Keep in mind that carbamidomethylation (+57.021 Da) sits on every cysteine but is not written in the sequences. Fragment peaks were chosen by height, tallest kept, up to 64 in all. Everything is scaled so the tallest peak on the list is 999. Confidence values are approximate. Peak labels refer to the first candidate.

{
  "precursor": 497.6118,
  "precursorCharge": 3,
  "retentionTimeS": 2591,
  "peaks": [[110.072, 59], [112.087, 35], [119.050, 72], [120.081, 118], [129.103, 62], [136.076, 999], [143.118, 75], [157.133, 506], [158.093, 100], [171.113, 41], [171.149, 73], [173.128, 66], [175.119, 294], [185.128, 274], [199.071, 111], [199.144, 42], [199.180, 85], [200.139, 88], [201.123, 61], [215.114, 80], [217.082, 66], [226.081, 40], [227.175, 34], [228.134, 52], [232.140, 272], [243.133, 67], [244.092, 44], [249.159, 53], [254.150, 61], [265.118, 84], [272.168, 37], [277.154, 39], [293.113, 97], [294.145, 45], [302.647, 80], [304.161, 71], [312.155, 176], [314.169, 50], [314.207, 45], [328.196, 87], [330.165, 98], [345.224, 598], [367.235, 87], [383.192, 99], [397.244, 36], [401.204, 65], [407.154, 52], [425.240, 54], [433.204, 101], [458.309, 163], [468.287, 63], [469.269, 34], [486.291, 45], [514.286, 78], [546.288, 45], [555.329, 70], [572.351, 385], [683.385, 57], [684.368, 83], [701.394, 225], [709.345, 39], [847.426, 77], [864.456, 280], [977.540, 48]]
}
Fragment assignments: y1 +R = 175.12, y2 +G = 232.14, y3 +L = 345.22, y4 +I = 458.31, y5 +N = 572.35, y6 +E = 701.39, y7 +Y = 864.46, y8 +I = 977.54, b2 +AL = 185.13, b3 +E = 314.17, b4 +S = 401.20, b5 +L = 514.29, y1-NH3 = 158.09, y2-NH3 = 215.11, y3-NH3 = 328.20, y5-NH3 = 555.33, y6-H2O = 683.39, y6-NH3 = 684.37, y7-NH3 = 847.43, b4-H2O = 383.19, a2 = 157.13, a5 = 486.29, LG-CO internal = 143.12, LG internal = 171.11, SL-CO internal = 173.13, ES-H2O internal = 199.07, LI-CO internal = 199.18, NI-CO internal = 200.14, SL internal = 201.12, ES internal = 217.08, EN-H2O internal = 226.08, LI internal = 227.18, NI internal = 228.13, LE internal = 243.13, EN internal = 244.09, IY-CO internal = 249.16, YE-CO internal = 265.12, IY internal = 277.15, YE internal = 293.11, LES-H2O internal = 312.16, SLI internal = 314.21, LES internal = 330.17, YEN internal = 407.15, Imm-R-NH3 = 112.09, Imm-Y = 136.08
What it could be:
1. ALESLIYENILGR [99%]
Mods: none; Chemical formula: C67H111N17O21; Calculated mass: 1489.8140 Da; Precursor mass error: -0.3 ppm; Bonds covered: 11 of 12; Protein: Polyadenylate-binding protein (EmuJ_000689000, A0A068YAR2); Protein positions: 71-83; Species: Echinococcus multilocularis; Measured neutral mass: 1489.814 Da; Stretches of unproven order: A1-L2

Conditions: Origin (species): Echinococcus multilocularis. The study characterises the proteome of in vitro grown Echinococcus multilocularis metacestodes, comparing vesicle tissue, vesicle fluid and conditioned culture medium, plus vesicle fluid from infected mice, and uses targeted proteomics to follow uptake of HA-tagged antigen B subunits. The sample: material: metacestode vesicle tissue; method: nanoLC C18, Q Exactive, data-dependent label-free. The protein sample was treated with trypsin for digestion. Precursor fragmentation: HCD.